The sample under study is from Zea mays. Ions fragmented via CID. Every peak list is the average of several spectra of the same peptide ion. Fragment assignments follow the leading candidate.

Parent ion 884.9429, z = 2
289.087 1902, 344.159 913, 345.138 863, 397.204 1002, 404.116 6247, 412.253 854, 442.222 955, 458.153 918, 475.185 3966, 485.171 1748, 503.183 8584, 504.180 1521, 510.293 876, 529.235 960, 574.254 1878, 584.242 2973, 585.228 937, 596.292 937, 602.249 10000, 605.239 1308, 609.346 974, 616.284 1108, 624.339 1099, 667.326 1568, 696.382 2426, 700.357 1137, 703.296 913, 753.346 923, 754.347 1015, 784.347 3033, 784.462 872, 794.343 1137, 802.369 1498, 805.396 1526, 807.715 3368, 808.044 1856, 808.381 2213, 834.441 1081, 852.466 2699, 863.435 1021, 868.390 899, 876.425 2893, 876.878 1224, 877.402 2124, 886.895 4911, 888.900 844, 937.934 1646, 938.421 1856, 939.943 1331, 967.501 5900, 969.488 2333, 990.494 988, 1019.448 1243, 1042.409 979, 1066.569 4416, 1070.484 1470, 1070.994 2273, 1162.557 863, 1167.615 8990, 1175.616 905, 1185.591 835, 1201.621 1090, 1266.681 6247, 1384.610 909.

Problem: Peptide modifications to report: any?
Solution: Yes, it bears carbamidomethylation on C1.

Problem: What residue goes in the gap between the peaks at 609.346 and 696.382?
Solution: The spacing comes out at 87.036. That corresponds to serine (S), residue mass 87.032.

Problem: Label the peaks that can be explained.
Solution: {"b3": 289.087, "b4": 404.116, "a5": 475.185, "b5-18": 485.171, "b5": 503.183, "b5 isotope": 504.180, "y4": 510.293, "a6": 574.254, "b6-18": 584.242, "b6": 602.249, "y5": 609.346, "y6": 696.382, "b7": 703.296, "b8-18": 784.347, "b8": 802.369, "y8-18": 834.441, "y8": 852.466, "precursor-17^2": 876.425, "y9": 967.501, "y10": 1066.569, "y11": 1167.615, "y12": 1266.681}

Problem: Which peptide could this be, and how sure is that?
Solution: C(cam)AGDVVTVDGVSVTYVK
Confidence: high, 99%
Other candidates: none close

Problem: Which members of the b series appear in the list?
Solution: b3, b4, b5, b6, b7 and b8.

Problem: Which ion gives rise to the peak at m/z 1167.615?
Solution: It is y11 at m/z 1167.615: the last 11 residues (TVDGVSVTYVK), charge 1+.

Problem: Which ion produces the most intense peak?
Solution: m/z 602.249: b6, the first 6 residues (CAGDVV), charge 1+.